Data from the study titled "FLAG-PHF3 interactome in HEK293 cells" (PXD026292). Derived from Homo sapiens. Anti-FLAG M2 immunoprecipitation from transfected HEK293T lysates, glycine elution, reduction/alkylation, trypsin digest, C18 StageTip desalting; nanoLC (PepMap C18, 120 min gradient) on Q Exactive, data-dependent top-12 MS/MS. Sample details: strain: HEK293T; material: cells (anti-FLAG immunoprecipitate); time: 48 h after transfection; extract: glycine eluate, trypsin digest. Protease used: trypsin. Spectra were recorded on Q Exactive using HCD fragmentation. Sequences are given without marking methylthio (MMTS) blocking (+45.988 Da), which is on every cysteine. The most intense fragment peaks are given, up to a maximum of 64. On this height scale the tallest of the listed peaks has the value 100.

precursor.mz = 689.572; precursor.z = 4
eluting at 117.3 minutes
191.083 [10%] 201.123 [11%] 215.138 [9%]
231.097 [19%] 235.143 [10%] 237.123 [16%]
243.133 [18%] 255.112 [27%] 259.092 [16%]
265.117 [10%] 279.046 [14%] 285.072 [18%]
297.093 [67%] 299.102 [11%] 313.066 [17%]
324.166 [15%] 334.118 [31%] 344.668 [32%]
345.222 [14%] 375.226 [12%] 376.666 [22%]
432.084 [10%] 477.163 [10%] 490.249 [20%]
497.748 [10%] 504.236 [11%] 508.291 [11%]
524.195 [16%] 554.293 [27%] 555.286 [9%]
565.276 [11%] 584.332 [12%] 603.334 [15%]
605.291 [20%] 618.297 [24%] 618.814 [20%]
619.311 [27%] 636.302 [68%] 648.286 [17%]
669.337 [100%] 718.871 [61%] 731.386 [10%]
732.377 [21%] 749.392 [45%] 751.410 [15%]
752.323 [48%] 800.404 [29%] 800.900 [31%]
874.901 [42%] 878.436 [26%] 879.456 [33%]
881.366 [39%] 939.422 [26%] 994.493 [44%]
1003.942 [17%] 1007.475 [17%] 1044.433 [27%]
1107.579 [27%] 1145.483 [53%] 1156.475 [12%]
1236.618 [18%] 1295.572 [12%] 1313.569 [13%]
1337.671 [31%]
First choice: VHSPSGALEECYVTEIDQDKYAVR
Certainty: secure, 99%
Chemical formula: C118H183N31O41S2
Bond coverage: 15 of 23
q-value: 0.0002
Observed mass: 2754.259 Da
Residues whose order the peaks leave open: V1-S3, P4-G6, D17-Q18, D19-K20, A22-R24
What each peak is:
  201.12 internal VT
  215.14 internal LE-CO
  231.10 internal TE
  243.13 internal LE
  259.09 internal EE
  279.05 internal EC
  285.07 internal CY-CO
  313.07 internal CY
  324.17 b3
  345.22 y3
  497.75 y8²⁺
  508.29 y4
  554.29 y9²⁺
  565.28 b6
  618.30 b7-H2O
  618.81 y10²⁺
  619.31 y10²⁺ iso1
  636.30 b7
  669.34 y11²⁺
  718.87 y12²⁺
  731.39 b8-H2O
  749.39 b8
  751.41 y6
  800.40 y13²⁺
  800.90 y13²⁺ iso1
  874.90 y14²⁺
  878.44 b9
  939.42 y15²⁺
  994.49 y8
  1003.94 y16²⁺
  1007.48 b10
  1107.58 y9
  1156.48 b11
  1236.62 y10
  1337.67 y11